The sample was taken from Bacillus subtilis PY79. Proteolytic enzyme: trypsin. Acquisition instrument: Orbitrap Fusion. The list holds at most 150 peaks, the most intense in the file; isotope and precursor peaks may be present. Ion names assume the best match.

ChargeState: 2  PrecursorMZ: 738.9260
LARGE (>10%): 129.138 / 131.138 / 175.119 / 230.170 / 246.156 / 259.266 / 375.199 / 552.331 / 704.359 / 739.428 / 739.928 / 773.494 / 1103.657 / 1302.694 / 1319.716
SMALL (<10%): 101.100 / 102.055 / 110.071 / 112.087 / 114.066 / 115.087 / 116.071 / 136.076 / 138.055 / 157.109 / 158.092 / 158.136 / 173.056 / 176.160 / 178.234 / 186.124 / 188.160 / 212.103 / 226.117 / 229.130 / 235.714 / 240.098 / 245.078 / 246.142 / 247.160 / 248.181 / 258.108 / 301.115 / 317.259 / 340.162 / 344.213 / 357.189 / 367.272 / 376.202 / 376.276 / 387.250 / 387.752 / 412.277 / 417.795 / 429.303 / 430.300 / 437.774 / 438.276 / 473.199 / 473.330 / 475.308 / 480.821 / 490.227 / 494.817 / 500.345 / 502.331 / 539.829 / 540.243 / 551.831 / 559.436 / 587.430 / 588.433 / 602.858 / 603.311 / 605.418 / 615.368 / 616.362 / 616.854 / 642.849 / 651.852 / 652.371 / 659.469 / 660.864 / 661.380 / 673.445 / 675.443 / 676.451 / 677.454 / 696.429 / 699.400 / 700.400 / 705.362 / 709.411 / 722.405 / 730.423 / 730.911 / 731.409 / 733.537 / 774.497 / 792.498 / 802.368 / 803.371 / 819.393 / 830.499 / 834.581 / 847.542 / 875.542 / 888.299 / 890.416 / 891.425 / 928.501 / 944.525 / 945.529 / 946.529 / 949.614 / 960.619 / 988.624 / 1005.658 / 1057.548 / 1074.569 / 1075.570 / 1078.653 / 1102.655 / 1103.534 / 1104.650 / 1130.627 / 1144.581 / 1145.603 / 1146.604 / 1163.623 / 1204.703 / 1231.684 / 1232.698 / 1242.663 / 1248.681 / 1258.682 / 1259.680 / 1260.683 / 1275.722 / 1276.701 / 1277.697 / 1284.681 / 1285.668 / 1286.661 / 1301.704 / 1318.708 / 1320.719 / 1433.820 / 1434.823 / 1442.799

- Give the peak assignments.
  102.06 (E immonium), 112.09 (R-NH3 immonium), 129.14 (tag reporter), 131.14 (tag reporter), 157.11 (y(1)-H2O), 158.09 (y(1)-NH3), 175.12 (y(1)), 229.13 (y(2)-NH3), 230.17 (intact tag), 246.16 (y(2)), 247.16 (y(2) 13C), 357.19 (y(3)-H2O), 375.20 (y(3)), 376.20 (y(3) 13C), 437.77 (b(4)²⁺), 473.20 (y(4)-NH3), 490.23 (y(4)), 551.83 (b(6)²⁺), 559.44 (a(1)), 587.43 (b(1)), 588.43 (b(1) 13C), 603.31 (y(5)), 704.36 (y(6)), 705.36 (y(6) 13C), 773.49 (b(3)), 774.50 (b(3) 13C), 819.39 (y(7)), 890.42 (y(8)), 1102.66 (b(6))

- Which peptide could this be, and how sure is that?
  (+229.16)-K(+229.16)ADTLDEAR - firm, 99%

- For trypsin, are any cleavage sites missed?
  n = 1; after K1.

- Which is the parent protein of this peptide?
  Pyrimidine-nucleoside phosphorylase (pdp, P39142), residues 285 to 293.

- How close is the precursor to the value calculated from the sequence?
  m/z (calc) = 738.9248; error = +1.7 ppm.